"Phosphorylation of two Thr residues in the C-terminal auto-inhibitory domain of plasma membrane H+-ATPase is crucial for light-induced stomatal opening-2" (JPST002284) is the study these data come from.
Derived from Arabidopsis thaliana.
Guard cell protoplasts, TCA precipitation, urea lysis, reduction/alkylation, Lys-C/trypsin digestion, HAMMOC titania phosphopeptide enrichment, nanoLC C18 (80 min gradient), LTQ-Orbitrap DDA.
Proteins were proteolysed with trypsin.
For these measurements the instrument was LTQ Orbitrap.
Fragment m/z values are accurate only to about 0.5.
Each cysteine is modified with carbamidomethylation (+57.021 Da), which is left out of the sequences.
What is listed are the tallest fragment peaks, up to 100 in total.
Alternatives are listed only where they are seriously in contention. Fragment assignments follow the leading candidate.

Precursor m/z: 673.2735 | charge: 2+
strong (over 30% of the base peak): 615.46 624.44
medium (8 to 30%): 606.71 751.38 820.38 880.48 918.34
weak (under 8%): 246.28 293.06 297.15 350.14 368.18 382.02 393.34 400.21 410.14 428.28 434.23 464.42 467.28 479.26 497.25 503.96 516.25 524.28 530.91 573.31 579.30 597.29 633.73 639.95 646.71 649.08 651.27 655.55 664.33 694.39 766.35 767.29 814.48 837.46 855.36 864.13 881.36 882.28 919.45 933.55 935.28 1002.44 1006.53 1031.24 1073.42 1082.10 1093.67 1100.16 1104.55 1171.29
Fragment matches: y2 (246.28), y3 (393.34), y4 (464.42), y5 (579.30), y7 (751.38), y8 (918.34), y9^2+ (516.25), y10^2+ (573.31), b4 (428.28), y8-H3PO4 (820.38), y9-H3PO4 (933.55), y10-H3PO4^2+ (524.28), b3-H2O (297.15), b5-H3PO4 (497.25), b9-H3PO4 (855.36), b9-H2O (935.28), b10-H3PO4 (1002.44), b11-H3PO4 (1073.42), p-H3PO4^2+ (624.44), p-H2O^2+ (664.33), y8 iso1 (919.45)
Rank 1: EANIS(ph)GDDAFAR, 99%
PTMs: phosphorylation on S5 | Monoisotopic mass: 1344.5347 Da | Precursor error: -1.7 ppm | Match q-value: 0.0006 | Protein match: Syntaxin-71 (SYP71, Q9SF29) | Location: 27-38 | Species: Arabidopsis thaliana | Order taken from the database: E1-A2, G6-D7, A11-R12